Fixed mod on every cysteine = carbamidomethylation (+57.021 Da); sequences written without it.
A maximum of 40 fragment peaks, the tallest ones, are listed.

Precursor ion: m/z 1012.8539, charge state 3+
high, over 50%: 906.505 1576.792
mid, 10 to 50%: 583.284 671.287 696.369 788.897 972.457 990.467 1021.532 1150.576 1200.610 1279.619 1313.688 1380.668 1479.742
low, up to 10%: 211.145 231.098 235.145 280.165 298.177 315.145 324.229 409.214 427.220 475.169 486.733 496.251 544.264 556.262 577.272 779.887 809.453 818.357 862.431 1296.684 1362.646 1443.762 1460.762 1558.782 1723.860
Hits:
  YVWQGPTSAPILFPVTEEDPILSSFSR: firm
Mods: none
Theoretical neutral mass: 3035.5280 Da
Matched intensity: 95%
Bond coverage: 15 of 26
Protein: Mediator of RNA polymerase II transcription subunit 13 (MED13, Q9UHV7)
Observed mass: 3035.540 Da
Stretches of unproven order: Y1-Q4, G5-A9, P10-I11, S24-R27
Annotated peaks:
211.145	int PI
231.098	int TE
235.145	a2
280.165	int PVT-H2O
298.177	int PVT
315.145	int WQ
324.229	int PIL
427.220	int PVTE
475.169	int TEED
496.251	y4
556.262	int PVTEE
577.272	b4
583.284	y5
671.287	int PVTEED
696.369	y6
779.887	y14-H2O++
788.897	y14++
809.453	y7
862.431	y15++
906.505	y8
972.457	b9-H2O
990.467	b9
1021.532	y9
1150.576	y10
1200.610	b11
1279.619	y11
1313.688	b12
1362.646	y12-H2O
1380.668	y12
1460.762	b13
1479.742	y13
1558.782	y14-H2O
1576.792	y14
1723.860	y15

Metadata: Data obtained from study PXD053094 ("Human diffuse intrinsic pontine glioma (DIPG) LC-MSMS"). Sample from Homo sapiens. Experimental condition: material: anti-Flag immunoprecipitate from whole-cell lysate; extract: Flag affinity pull-down, SDS-PAGE gel bands. Proteolytic enzyme: trypsin. Fragment spectra were generated by HCD and measured on Q Exactive HF.